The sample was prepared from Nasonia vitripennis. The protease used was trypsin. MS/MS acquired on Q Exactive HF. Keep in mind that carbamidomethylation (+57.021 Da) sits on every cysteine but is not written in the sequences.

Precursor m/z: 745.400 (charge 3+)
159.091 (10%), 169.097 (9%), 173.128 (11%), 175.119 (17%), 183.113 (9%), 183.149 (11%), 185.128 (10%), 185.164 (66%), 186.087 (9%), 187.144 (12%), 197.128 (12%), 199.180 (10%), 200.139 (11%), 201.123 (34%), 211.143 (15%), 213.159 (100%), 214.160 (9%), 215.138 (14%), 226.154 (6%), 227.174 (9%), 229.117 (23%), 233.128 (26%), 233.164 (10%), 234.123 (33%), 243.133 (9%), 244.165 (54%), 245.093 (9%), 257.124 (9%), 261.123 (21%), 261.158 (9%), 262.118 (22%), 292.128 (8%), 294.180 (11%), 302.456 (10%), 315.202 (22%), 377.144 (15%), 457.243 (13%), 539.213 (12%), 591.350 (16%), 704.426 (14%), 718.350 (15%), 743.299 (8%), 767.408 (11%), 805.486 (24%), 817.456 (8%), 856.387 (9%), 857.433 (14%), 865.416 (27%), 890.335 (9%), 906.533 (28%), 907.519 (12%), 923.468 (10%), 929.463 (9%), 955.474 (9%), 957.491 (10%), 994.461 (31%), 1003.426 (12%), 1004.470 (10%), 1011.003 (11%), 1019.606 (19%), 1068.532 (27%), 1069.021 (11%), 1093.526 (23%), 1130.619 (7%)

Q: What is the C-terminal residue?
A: Lysine [K].

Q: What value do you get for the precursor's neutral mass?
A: Applying (m/z − 1.00728) × 3 yields 2233.178 Da.

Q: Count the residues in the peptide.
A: Its length is 19 residues.

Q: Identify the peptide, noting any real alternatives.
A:
#1 VLLPYYDGFM[Oxidation]LTTLYLAPK: 0.99

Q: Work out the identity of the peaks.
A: 185.164 a2, 213.159 b2, 226.154 y2-H2O, 244.165 y2, 315.202 y3, 539.213 int. PYYD, 591.350 y5, 704.426 y6, 743.299 int. PYYDGF, 805.486 y7, 906.533 y8, 1019.606 y9, 1068.532 b9